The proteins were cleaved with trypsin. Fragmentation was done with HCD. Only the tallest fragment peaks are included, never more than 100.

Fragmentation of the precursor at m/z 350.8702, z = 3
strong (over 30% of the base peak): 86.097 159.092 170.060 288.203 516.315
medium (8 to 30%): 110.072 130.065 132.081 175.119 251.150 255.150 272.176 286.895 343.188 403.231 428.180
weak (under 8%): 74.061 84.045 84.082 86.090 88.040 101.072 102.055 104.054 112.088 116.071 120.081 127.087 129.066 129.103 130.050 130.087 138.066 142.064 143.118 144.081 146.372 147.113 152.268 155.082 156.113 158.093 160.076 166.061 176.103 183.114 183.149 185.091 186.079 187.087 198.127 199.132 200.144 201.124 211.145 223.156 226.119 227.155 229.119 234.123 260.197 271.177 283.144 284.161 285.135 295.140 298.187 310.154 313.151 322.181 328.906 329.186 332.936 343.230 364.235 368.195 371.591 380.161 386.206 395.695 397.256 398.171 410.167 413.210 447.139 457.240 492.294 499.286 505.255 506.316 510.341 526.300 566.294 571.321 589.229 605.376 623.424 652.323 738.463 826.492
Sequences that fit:
- PGASDIIHIK (0.95)
Modified residues: none
Elemental formula: C47H79N13O14
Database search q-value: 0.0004
Cleavage: one end was not made by the enzyme
Order not fixed by the main ion series: P1-G2
Peak labels: y1 at 147.113, y1(2+) at 74.061, y2 at 260.197, y3 at 397.256, y3(2+) at 199.132, y4 at 510.341, y5 at 623.424, b2 at 155.082, b3 at 226.119, b4 at 313.151, b5 at 428.180, y1-H2O at 129.103, y1-NH3 at 130.087, b4-H2O at 295.140, b5-H2O at 410.167, a2 at 127.087, K-NH3 immonium at 84.082, L/I immonium at 86.097, D immonium at 88.040, H immonium at 110.072